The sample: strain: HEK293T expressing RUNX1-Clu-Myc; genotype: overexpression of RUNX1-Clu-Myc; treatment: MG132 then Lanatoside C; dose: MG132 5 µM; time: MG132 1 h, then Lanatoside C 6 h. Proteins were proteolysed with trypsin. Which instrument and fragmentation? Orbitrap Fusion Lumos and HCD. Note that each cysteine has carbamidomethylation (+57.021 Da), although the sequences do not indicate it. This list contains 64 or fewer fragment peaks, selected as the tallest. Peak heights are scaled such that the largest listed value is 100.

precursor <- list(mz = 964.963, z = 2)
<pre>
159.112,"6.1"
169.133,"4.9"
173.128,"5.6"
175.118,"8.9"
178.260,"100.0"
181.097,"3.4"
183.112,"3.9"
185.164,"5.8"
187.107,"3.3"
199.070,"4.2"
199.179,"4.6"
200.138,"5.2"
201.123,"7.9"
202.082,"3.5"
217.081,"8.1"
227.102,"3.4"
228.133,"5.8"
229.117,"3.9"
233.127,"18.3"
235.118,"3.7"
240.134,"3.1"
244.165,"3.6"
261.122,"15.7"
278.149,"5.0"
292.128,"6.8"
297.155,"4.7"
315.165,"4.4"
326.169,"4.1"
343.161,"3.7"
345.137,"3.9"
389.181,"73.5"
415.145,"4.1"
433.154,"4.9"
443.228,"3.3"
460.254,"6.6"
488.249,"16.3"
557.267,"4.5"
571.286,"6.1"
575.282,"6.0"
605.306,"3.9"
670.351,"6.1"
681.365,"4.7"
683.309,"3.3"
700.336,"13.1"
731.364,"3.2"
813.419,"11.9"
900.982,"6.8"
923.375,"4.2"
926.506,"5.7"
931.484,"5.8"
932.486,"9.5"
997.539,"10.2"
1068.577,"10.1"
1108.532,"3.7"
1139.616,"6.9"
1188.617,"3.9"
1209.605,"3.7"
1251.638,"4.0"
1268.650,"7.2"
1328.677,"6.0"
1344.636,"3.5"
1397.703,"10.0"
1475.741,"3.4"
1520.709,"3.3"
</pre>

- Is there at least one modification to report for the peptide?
  None.

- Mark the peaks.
  y3 345.137
y6 700.336
y7 813.419
y8 926.506
y9 997.539
y10 1068.577
y11 1139.616
y12 1268.650
y13 1397.703
b2 217.081
b4 433.154
y6-17 683.309
y12-17 1251.638
b2-18 199.070
b4-18 415.145

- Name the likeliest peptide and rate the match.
  SESEVEEAAAIIAQRPDN (confident)

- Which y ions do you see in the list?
  y3, y6, y7, y8, y9, y10, y11, y12 and y13.

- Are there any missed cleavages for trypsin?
  None.